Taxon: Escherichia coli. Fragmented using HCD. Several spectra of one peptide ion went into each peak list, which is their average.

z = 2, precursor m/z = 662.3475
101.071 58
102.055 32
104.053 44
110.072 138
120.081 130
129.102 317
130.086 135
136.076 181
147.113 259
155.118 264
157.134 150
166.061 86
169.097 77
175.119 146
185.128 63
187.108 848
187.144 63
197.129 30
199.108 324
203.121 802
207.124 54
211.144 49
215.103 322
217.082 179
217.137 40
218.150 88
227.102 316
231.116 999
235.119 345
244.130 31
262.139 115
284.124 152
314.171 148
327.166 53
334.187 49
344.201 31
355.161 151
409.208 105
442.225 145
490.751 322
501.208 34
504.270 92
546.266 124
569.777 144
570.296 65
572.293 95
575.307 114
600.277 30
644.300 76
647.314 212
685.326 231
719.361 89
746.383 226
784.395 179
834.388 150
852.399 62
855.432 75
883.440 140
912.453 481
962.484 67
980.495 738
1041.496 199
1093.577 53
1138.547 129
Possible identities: {"VMIPHVTHFDK": "very high, 99%"}
Modifications: none
Formula: C61H94N16O15S
Intensity explained: 50%
Residues the ladder does not order: V1-M2
Interpreted peaks:
101.071 58 <none>
102.055 32 <none>
104.053 44 <Imm-M>
110.072 138 <Imm-H>
120.081 130 <Imm-F>
129.102 317 <y1-H2O>
130.086 135 <y1-NH3>
136.076 181 <none>
147.113 259 <y1>
155.118 264 <none>
157.134 150 <none>
166.061 86 <none>
169.097 77 <none>
175.119 146 <none>
185.128 63 <none>
187.108 848 <none>
187.144 63 <none>
197.129 30 <none>
199.108 324 <none>
203.121 802 <a2>
207.124 54 <internal PH-CO>
211.144 49 <internal IP>
215.103 322 <none>
217.082 179 <none>
217.137 40 <none>
218.150 88 <none>
227.102 316 <none>
231.116 999 <b2>
235.119 345 <internal PH>
244.130 31 <y2-H2O>
262.139 115 <y2>
284.124 152 <none>
314.171 148 <none>
327.166 53 <none>
334.187 49 <internal PHV>
344.201 31 <b3>
355.161 151 <none>
409.208 105 <y3>
442.225 145 <y7 2+>
490.751 322 <y8 2+>
501.208 34 <internal THFD>
504.270 92 <none>
546.266 124 <y4>
569.777 144 <none>
570.296 65 <none>
572.293 95 <internal PHVTH>
575.307 114 <none>
600.277 30 <none>
644.300 76 <none>
647.314 212 <y5>
685.326 231 <none>
719.361 89 <internal PHVTHF>
746.383 226 <y6>
784.395 179 <none>
834.388 150 <none>
852.399 62 <none>
855.432 75 <none>
883.440 140 <y7>
912.453 481 <none>
962.484 67 <y8-H2O>
980.495 738 <y8>
1041.496 199 <none>
1093.577 53 <y9>
1138.547 129 <none>